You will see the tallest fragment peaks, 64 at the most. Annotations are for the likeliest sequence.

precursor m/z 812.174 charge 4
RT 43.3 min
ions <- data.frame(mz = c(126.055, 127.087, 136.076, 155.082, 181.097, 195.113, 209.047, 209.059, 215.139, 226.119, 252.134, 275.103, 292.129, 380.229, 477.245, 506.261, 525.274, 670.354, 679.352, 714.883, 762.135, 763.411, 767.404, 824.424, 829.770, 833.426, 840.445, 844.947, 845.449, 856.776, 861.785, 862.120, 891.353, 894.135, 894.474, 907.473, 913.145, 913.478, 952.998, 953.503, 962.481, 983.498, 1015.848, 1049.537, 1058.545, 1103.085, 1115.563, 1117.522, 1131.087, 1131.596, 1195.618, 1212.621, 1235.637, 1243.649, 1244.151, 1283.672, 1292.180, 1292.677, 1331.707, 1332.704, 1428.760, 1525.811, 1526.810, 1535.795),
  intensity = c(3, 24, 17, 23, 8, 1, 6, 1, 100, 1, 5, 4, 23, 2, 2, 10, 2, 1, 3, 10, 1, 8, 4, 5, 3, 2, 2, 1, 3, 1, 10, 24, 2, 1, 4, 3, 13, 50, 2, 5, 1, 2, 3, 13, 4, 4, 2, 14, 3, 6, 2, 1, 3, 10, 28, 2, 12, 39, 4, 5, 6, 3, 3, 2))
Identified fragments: y29^3 at 913.478, y27^2 at 1292.677, y26^2 at 1244.151, y27^3 at 862.120, a2 at 127.087, b2 at 155.082, y11 at 1049.537, y15^2 at 714.883, y16^2 at 763.411, y24^2 at 1131.596, y15 at 1428.760, y20^2 at 953.503, internal GPP at 252.134, y9 at 824.424, y28-NH3^2 at 1332.704, y8 at 767.404, y23^2 at 1103.085, y14 at 1331.707, y28^3 at 894.474, y16 M+1 at 1526.810, y26-NH3^2 at 1235.637, y16 at 1525.811, y26^3 at 829.770, y27-H2O^2 at 1283.672, y11^2 at 525.274, b4 at 380.229, y25^2 at 1195.618, y18^2 at 840.445, internal PQGPP at 477.245, internal PQ at 226.119, internal PP at 195.113, b13 at 1212.621, y7 at 670.354
Shortlist:
1. PGKPQGPPPQGGNKPQ[+0.9840]GPPPPGKPQGPPPQGGSK, fair, 65%
2. PGKPQGPPPQGGNKPQGPPPPGKPQGPPPQGGSK isolated at M+1, speculative, 15%
3. PGKPQGPPPQGGN[+0.9840]KPQGPPPPGKPQGPPPQGGSK, speculative, 10%
4. PGKPQ[+0.9840]GPPPQGGNKPQGPPPPGKPQGPPPQGGSK, speculative, 5%

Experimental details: Sample origin: Homo sapiens. Conditions of this sample: material: stimulated saliva; extract: LysC and trypsin digest; method: nano-LC C18 reversed phase, Q Exactive HF, top12 DDA HCD. Fragmentation = HCD.